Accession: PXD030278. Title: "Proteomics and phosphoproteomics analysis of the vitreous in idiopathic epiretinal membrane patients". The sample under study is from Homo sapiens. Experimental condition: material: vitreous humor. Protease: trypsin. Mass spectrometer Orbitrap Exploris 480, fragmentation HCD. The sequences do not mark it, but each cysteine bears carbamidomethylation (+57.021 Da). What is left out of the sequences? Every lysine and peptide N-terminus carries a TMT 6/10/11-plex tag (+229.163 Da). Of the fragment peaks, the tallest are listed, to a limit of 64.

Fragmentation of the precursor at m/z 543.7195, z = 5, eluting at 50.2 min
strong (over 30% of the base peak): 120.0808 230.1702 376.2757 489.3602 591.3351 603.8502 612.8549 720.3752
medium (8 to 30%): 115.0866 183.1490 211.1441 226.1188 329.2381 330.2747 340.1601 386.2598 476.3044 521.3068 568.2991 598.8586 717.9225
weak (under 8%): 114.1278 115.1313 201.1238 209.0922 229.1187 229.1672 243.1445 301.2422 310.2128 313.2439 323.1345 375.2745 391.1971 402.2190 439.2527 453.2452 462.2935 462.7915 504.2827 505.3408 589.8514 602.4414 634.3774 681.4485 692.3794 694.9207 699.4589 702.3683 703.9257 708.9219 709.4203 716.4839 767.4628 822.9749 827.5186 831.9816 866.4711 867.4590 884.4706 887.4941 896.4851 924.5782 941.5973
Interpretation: unidentified
Neutral mass: 2713.561 Da